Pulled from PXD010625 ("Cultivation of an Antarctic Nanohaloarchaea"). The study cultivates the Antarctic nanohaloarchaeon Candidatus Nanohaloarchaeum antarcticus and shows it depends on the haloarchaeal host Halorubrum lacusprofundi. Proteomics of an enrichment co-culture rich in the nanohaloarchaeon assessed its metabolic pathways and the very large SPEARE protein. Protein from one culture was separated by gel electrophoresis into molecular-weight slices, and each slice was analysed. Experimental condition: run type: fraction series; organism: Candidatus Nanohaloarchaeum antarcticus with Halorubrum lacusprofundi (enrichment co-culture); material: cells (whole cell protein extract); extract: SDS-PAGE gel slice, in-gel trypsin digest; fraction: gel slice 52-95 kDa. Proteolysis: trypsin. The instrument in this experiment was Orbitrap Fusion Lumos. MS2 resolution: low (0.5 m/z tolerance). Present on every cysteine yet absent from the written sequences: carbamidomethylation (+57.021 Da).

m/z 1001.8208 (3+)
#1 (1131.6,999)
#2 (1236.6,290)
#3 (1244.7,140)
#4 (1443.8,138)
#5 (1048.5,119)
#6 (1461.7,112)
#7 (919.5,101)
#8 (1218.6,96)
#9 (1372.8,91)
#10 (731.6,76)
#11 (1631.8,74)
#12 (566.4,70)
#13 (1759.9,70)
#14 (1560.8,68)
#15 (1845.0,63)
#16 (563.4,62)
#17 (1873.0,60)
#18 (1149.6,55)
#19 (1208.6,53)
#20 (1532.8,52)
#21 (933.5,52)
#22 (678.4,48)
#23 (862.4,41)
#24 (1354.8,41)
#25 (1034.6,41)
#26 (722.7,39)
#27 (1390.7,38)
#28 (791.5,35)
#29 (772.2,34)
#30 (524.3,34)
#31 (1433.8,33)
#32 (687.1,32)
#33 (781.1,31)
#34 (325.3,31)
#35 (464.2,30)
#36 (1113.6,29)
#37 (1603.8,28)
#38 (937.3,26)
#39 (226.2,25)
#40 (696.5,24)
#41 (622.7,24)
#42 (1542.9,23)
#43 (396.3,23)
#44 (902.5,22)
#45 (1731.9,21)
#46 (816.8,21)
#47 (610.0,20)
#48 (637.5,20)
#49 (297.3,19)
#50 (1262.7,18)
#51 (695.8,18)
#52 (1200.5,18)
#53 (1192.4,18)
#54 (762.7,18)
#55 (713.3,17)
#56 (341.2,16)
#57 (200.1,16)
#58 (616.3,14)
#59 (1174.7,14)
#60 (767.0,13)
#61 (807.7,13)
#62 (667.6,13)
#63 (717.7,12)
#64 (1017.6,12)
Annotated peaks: 464.2 y4 | 563.4 y5 +V | 678.4 y6 +D | 791.5 y7 +L | 396.3 y7^2+ | 919.5 y8 +Q | 1034.6 y9 +D | 1131.6 y10 +P | 1244.7 y11 +I | 1372.8 y12 +Q | 1443.8 y13 +A | 1542.9 y14 +V | 616.3 b6 | 862.4 b8 +VF | 933.5 b9 +A | 1048.5 b10 +D | 1149.6 b11 +T | 1236.6 b12 +S | 1390.7 b14 +PG | 1461.7 b15 +A | 731.6 b15^2+ | 1560.8 b16 +V | 781.1 b16^2+ | 1631.8 b17 +A | 1759.9 b18 +Q | 1873.0 b19 +I | 902.5 y8-17 | 1113.6 y10-18 | 1354.8 y12-18 | 1218.6 b12-18 | 1208.6 a12
Proposed peptide: ASEGDRVFADTSPGAVAQIPDQLDVTGMR
Chance of being right: 99%
Explained intensity: 79%
Precursor neutral mass: 3002.441 Da